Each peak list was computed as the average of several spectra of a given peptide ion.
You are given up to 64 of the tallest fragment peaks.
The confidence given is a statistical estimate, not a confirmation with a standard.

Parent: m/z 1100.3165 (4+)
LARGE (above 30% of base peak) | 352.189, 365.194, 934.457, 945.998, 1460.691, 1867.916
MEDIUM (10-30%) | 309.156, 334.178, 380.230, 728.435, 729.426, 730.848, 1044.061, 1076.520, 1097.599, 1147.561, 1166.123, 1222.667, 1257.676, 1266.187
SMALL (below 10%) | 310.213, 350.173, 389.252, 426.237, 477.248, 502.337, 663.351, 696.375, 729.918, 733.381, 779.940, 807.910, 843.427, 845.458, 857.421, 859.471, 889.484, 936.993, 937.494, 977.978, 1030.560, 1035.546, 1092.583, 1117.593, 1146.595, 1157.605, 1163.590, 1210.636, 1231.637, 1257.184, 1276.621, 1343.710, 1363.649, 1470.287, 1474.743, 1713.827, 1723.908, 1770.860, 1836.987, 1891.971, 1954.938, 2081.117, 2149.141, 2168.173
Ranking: {"NHIPAQTLIERLATMSNPVLMLSPGPGVPSEAGC[+57.0215]MPELLTR": "99%"}
Modified residues: carbamidomethylation on C34; Elemental formula: C190H317N53O58S4; Matched intensity: 75%; From protein: Bifunctional protein TrpGD (trpGD, P00904)
Identified fragments: {"y(13)": 1460.691, "b(3)": 365.194, "y(18)": 1867.916, "b(17)(2+)": 945.998, "y(18)(2+)": 934.457, "b(19)(2+)": 1044.061, "y(13)(2+)": 730.848, "b(23)-17(2+)": 1257.676, "y(6)": 728.435, "b(23)(2+)": 1266.187, "b(21)(2+)": 1166.123, "y(9)": 1076.520, "b(22)(2+)": 1222.667, "int PGPG": 309.156, "b(13)(2+)": 729.426, "y(10)": 1147.561, "y(16)(2+)": 857.421, "b(17)-17(2+)": 937.494, "b(23)-18(2+)": 1257.184, "y(16)": 1713.827, "y(19)": 1954.938, "y(17)": 1770.860, "b(21)-17(2+)": 1157.605, "y(7)": 859.471, "y(11)": 1276.621, "y(12)": 1363.649, "b(17)-18(2+)": 936.993, "b(18)(3+)": 663.351, "b(19)(3+)": 696.375, "b(13)(2+)+i": 729.918, "y(19)(2+)": 977.978, "b(15)(2+)": 845.458, "b(19)-17(2+)": 1035.546, "b(10)": 1117.593, "b(14)(2+)": 779.940, "y(3)": 389.252, "int PVL": 310.213, "y(4)": 502.337}

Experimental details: Origin (species): Escherichia coli. Peptides were fragmented with HCD.